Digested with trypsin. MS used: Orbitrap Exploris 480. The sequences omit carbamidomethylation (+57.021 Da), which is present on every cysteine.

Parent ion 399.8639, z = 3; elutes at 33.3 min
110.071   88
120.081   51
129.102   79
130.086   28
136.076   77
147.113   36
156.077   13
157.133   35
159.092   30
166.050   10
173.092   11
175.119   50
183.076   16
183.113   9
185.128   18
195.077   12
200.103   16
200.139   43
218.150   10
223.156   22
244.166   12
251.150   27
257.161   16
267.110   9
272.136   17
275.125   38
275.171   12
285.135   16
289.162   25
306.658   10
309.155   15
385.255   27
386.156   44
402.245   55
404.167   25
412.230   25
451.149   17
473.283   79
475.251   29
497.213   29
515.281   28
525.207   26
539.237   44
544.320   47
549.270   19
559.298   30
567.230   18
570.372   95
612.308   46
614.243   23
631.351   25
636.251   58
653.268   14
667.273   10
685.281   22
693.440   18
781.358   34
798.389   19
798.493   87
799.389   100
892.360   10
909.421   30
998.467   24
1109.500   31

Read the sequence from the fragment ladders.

Taking the precursor at m/z 399.8639 with its charge of 3+, we get a neutral mass of 1196.570 Da.

y series | from C-terminus | start H2O + H+ (19.018):
y1 175.119: +156.101 = R
y2 289.162: +114.043 = N
y3 402.245: +113.083 = L/I
y4 473.283: +71.038 = A
y5 544.320: +71.037 = A
y6 631.351: +87.031 = S
Step from the last y ion to MH+: 566.23 = residues not identified by this step

Starting from a proton (1.007), the b series reads from the N-terminus:
b2 275.125: +274.118 = perhaps H + H
b3 404.167: +129.042 = E
b4 567.230: +163.063 = Y
b? 909.421: +342.191 = a gap that fits R + W (order open)
How far from the last b ion to MH+ minus water? 270.15 = a gap that fits N + R (order open)

These singly charged ions give only part of the sequence: <274.118>EYSAALNR. Each L may be isoleucine.

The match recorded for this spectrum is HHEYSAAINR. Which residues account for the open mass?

The gap of 274.118 is HH, calculated 274.118.
Total: 1196.569 Da calculated, 1196.570 Da from the precursor.

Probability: 99%
Fragment annotation: 110.071 is Imm-H, 136.076 is Imm-Y, 175.119 is y1+, 272.136 is y2-NH3+, 275.125 is b2+, 289.162 is y2+, 386.156 is b3-H2O+, 402.245 is y3+, 404.167 is b3+, 473.283 is y4+, 539.237 is a4+, 544.320 is y5+, 567.230 is b4+, 631.351 is y6+, 636.251 is b5-H2O+, 909.421 is b8+